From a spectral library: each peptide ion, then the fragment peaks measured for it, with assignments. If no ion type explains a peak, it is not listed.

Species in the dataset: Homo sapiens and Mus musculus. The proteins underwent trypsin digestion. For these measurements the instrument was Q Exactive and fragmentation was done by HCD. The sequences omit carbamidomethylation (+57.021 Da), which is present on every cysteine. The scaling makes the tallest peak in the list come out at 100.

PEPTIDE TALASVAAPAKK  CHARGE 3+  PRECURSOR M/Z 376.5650
84.0815	59	immonium K-NH3
86.0971	100	immonium L/I
129.1025	46	y1-H2O
130.0865	8	y1-NH3
145.0972	11	a2
147.1128	11	y1
173.0927	6	b2
222.1527	4	y4^2
240.1350	5	int. AAP
275.2079	5	y2
297.1922	3	int. PAK
443.2987	11	y4
514.3370	3	y5
585.3758	6	y6
Estimated probability: 0.99

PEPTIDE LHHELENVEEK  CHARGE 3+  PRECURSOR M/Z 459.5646
102.0555	45	immonium E
110.0716	31	immonium H
129.1025	100	y1-H2O
130.0867	19	y1-NH3
147.1131	24	y1
251.1508	8	b2
258.1451	18	y2-H2O
276.1565	11	y2
380.1953	8	b6^2
387.1875	12	y3-H2O
405.2000	7	y3
504.2728	11	y4
517.2507	12	b4
618.3087	10	y5
Estimated probability: 0.99

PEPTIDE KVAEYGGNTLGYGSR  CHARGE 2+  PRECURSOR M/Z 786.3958
136.0760	14	immonium Y
175.1193	67	y1
539.2596	15	y5
574.2963	35	b5-NH3
672.8259	26	y13^2
753.3918	13	y7
777.8813	100	precursor-NH3^2
981.4746	66	y10
1072.5454	50	b11-H2O
1144.5420	75	y11
1273.5913	29	y12
1344.6172	76	y13
1443.6980	29	y14
Estimated probability: 0.99